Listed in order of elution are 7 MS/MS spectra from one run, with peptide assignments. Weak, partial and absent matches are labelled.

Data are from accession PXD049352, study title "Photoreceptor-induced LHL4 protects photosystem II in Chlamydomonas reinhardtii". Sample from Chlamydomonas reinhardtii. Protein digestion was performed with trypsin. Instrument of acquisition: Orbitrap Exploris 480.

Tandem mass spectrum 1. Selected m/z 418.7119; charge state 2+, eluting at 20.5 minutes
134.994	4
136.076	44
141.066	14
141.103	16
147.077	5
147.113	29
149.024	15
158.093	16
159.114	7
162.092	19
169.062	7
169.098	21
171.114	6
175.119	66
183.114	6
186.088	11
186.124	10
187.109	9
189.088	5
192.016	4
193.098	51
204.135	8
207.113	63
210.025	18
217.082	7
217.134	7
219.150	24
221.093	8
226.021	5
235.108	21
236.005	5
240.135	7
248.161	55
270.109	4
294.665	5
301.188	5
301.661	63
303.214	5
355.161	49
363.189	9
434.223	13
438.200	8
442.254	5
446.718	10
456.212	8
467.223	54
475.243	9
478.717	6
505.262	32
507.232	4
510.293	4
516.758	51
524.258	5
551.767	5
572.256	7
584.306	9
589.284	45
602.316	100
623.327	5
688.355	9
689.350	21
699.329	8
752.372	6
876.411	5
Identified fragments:
147.113 y1 +K
248.161 y2 +T
363.189 y3 +D
434.223 y4 +A
505.262 y5 +A
602.316 y6 +P
301.661 y6²⁺
689.350 y7 +S
235.108 b2 +FS
584.306 y6-H2O
207.113 a2
240.135 int PAA
355.161 int PAAD
456.212 int PAADT
Sequences that fit: {"FSPAADTK": 0.99}

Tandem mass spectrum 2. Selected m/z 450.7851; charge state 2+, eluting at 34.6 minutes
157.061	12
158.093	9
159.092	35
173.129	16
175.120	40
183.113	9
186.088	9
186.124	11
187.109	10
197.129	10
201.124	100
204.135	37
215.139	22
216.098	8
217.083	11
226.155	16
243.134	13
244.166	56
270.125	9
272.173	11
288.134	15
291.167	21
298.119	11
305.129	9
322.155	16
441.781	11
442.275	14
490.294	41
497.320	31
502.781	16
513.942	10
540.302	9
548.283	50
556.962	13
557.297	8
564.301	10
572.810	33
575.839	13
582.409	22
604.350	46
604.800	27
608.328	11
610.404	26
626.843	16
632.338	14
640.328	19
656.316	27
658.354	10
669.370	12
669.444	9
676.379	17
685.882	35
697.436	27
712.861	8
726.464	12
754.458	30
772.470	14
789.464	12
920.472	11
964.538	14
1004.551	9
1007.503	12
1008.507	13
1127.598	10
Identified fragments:
204.135 y2 +GK
291.167 y3 +S
497.320 b4
610.404 b5 +L
697.436 b6 +S
754.458 b7 +G
186.124 y2-H2O
187.109 y2-NH3
582.409 a5
669.444 a6
726.464 a7
441.781 prec-H2O²⁺
442.275 prec-NH3²⁺
Sequences that fit: {"RLINLSGK": 0.95}

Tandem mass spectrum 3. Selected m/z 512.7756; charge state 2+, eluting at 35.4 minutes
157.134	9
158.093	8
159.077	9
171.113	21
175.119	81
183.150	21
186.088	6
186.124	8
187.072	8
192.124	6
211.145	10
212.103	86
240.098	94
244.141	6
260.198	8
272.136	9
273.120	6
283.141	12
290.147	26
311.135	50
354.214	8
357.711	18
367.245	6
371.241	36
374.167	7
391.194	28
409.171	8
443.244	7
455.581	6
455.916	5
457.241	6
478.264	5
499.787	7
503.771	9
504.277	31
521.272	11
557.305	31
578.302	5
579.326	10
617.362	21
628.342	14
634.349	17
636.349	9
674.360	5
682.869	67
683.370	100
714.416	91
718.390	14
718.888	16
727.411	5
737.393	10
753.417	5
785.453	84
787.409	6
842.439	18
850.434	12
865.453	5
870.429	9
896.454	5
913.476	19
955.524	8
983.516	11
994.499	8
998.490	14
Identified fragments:
175.119 y1 +R
290.147 y2 +D
391.194 y3 +T
504.277 y4 +I
617.362 y5 +L
714.416 y6 +P
357.711 y6²⁺
785.453 y7 +A
240.098 b2 +QE[Dehydrated]
311.135 b3 +A
521.272 b5 +PL
850.434 b8 +ITD
158.093 y1-NH3
272.136 y2-H2O
273.120 y2-NH3
374.167 y3-NH3
212.103 a2
283.141 a3
503.771 prec-H2O²⁺
183.150 int PL-CO
211.145 int PL
Sequences that fit: {"QE[Dehydrated]APLITDR": 0.90}

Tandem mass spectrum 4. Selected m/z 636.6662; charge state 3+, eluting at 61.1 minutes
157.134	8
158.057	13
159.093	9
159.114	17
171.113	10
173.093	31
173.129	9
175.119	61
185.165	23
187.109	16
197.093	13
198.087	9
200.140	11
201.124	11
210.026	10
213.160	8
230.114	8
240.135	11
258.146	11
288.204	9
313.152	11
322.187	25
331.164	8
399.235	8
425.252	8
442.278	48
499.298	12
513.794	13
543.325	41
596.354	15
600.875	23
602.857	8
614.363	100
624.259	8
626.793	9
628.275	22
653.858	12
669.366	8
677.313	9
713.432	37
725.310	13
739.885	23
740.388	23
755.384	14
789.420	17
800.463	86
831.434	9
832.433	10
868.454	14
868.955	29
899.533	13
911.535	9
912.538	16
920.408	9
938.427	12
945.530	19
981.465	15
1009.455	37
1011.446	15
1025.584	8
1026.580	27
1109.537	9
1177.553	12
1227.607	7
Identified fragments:
175.119 y1 +R
442.278 y4 +PVA
543.325 y5 +T
614.363 y6 +A
713.432 y7 +V
800.463 y8 +S
899.533 y9 +V
739.885 y16²⁺
789.420 y17²⁺ +V
868.454 y19²⁺ +GT
173.093 b2 +TA
230.114 b3 +G
331.164 b4 +T
624.259 b7 +VGD[Cation:Na]
938.427 b11
1009.455 b12 +A
425.252 y4-NH3
596.354 y6-H2O
831.434 y18-NH3²⁺
313.152 b4-H2O
920.408 b11-H2O
1177.553 b14-H2O
981.465 a12
159.114 int VS-CO
171.113 int VA
173.129 int TV-CO
187.109 int VS
201.124 int TV
240.135 int GTV-H2O
258.146 int GTV
740.388 y16²⁺+i
Sequences that fit: {"TAGTVGDVAGSAVSVATPVAR, carrying a sodium ion in place of a proton (+21.982 Da) at an undetermined site": 0.90}

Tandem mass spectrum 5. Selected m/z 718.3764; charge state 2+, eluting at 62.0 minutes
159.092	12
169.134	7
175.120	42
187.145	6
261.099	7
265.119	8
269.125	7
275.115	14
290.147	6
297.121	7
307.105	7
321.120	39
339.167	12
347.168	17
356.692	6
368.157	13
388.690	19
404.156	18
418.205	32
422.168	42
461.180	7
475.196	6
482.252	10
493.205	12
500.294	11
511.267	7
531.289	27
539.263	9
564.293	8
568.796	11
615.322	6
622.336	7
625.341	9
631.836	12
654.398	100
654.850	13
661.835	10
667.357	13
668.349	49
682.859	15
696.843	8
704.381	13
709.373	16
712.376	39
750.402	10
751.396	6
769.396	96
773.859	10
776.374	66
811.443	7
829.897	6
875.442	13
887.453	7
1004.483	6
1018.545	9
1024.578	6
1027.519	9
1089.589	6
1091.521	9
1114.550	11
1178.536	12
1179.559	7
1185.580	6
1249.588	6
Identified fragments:
175.120 y1 +R
290.147 y2 +D
347.168 y3 +G
418.205 y4 +A
531.289 y5 +L
668.349 y6 +H
769.396 y7 +T
682.859 y12²⁺
539.263 b5
667.357 b6 +K
1018.545 b9 +THL
1089.589 b10 +A
750.402 b7-H2O
887.453 b8-H2O
511.267 a5
709.373 prec-H2O²⁺
159.092 immonium W
Sequences that fit: {"AGE[Dehydrated]WLKTHLAGDR": 0.80}

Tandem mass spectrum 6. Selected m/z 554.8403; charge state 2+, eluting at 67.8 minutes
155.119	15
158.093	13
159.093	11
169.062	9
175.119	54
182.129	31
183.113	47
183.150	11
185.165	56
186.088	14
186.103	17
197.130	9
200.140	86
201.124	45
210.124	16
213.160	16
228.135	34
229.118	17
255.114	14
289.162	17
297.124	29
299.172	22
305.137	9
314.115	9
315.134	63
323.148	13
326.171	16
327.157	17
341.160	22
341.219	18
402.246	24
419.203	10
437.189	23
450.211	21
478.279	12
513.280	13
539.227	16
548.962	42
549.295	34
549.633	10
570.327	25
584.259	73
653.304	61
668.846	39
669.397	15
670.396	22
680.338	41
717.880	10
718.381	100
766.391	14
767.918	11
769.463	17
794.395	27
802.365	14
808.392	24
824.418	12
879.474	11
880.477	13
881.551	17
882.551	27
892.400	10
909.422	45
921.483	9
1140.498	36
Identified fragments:
570.327 y6
669.397 y7 +V
881.551 y9 +LV
228.135 b2 +NI
341.219 b3 +L
299.172 y3-H2O
210.124 b2-H2O
200.140 a2
Sequences that fit: {"NILVVGPVP[Oxidation]GK": 0.40}

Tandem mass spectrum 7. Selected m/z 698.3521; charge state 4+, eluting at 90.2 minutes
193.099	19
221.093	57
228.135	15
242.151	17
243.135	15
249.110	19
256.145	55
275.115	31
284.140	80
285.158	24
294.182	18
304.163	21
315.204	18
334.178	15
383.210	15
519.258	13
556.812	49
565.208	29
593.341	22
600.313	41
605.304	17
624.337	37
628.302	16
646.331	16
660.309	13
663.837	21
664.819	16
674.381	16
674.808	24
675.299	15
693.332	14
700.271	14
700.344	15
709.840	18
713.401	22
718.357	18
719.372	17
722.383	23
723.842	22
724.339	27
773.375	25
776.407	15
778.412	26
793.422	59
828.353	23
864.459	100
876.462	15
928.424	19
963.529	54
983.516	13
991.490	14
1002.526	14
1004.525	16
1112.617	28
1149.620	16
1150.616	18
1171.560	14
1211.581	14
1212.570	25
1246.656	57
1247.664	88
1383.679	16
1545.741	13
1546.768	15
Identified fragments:
294.182 y2 +FK
593.341 y4 +NK[Carbamidomethyl]
722.383 y5 +E
793.422 y6 +A
864.459 y7 +A
963.529 y8 +V
1149.620 y9 +W
1246.656 y10 +P
221.093 b2 +YG
334.178 b3 +L
519.258 b5 +NA
776.407 y6-NH3
600.313 b6-H2O
193.099 a2
242.151 int VAA
285.158 int GLN
383.210 int VPW
1150.616 y9+i
Sequences that fit: {"YGLNAVC[Carbamidomethyl]THLGC[Carbamidomethyl]VVPWVAAENK[Carbamidomethyl]FK": 0.70}